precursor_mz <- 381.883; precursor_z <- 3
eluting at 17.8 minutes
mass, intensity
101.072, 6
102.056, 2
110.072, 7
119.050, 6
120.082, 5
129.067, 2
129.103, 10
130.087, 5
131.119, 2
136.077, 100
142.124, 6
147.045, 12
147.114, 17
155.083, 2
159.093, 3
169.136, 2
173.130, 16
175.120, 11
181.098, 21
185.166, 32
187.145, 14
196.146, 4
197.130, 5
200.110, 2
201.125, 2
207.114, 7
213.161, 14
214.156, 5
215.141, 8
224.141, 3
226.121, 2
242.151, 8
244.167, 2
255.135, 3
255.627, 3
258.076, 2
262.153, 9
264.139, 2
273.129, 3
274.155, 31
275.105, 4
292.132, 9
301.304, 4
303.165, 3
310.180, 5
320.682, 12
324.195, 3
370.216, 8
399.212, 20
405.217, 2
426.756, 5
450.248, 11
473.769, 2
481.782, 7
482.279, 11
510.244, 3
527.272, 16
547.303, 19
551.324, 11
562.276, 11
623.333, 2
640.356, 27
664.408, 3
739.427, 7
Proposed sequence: YQLVLQHSR
Confidence in the match: 99%
Mods: none; Molecular formula: C51H82N16O14; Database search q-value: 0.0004; Cleavage: one end was not made by the enzyme
Peaks accounted for: 101.072 [Imm-Q]; 110.072 [Imm-H]; 136.077 [Imm-Y]; 175.120 [y1]; 185.166 [internal LV-CO]; 200.110 [y3^2]; 213.161 [internal LV]; 214.156 [internal QL-CO]; 242.151 [internal QL]; 255.135 [y4-H2O^2]; 255.627 [y4-NH3^2]; 262.153 [y2]; 264.139 [y4^2]; 275.105 [b2-NH3]; 292.132 [b2]; 320.682 [y5^2]; 370.216 [y6^2]; 399.212 [y3]; 405.217 [b3]; 426.756 [y7^2]; 481.782 [y8-H2O^2]; 482.279 [y8-NH3^2]; 510.244 [y4-NH3]; 527.272 [y4]; 623.333 [y5-NH3]; 640.356 [y5]; 739.427 [y6]

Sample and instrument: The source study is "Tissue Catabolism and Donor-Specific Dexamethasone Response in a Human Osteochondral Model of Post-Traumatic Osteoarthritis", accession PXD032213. Source species: Homo sapiens. Sample details: material: explant culture medium; clinical group: normal (Collins grade 0-1); treatment: mechanical injury + TNF-alpha/IL-6/sIL-6R; dose: 60% strain impact; 25 ng/mL TNF-alpha + 50 ng/mL IL-6 + 250 ng/mL sIL-6R; time: pooled medium days 3-21; medium: low-glucose phenol red-free DMEM. Proteins were proteolysed with trypsin. These are HCD spectra acquired on Q Exactive HF-X.